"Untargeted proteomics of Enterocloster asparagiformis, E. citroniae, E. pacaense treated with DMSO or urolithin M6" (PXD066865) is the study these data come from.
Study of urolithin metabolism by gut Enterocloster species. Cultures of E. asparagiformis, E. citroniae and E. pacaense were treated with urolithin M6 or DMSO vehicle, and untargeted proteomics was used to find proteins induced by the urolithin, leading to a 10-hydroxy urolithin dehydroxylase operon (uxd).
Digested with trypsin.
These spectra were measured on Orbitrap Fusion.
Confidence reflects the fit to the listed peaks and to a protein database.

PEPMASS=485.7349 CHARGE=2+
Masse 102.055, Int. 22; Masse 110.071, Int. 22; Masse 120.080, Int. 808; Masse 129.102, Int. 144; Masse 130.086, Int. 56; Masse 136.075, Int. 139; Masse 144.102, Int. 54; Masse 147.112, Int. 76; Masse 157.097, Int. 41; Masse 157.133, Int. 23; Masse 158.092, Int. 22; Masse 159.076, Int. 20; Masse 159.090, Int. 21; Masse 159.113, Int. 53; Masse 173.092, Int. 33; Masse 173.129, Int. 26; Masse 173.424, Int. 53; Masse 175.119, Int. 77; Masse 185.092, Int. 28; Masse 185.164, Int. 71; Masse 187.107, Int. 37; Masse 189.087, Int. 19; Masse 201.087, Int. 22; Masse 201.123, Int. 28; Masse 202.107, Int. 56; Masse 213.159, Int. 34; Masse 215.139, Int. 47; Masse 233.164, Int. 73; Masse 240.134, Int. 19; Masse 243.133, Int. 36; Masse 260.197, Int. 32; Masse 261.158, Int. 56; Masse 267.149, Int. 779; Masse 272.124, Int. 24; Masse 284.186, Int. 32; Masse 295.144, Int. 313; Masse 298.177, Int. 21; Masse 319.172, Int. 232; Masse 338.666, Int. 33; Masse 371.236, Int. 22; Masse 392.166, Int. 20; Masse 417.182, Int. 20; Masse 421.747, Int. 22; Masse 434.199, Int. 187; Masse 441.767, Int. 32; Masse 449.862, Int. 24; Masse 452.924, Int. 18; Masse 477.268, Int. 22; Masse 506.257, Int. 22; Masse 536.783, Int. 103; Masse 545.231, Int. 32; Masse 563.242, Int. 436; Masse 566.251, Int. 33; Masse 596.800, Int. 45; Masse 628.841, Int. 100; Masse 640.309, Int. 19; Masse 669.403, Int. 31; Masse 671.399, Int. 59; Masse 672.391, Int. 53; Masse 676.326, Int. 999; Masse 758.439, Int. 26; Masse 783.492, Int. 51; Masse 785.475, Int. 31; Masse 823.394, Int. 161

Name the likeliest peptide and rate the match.
FFLEDSGR
Assignment confidence: 99%
Also possible: nothing close

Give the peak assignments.
immonium E = 102.055 | immonium F = 120.080 | y1-17 = 158.092 | y1 = 175.119 | internal-LE-28 = 215.139 | internal-FL-28 = 233.164 | internal-LE = 243.133 | internal-FL = 261.158 | a2 = 267.149 | b2 = 295.144 | y3 = 319.172 | y6^2 = 338.666 | y4 = 434.199 | y5-18 = 545.231 | y5 = 563.242 | y6 = 676.326 | y7 = 823.394

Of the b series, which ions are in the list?
b2.

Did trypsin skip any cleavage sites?
None present.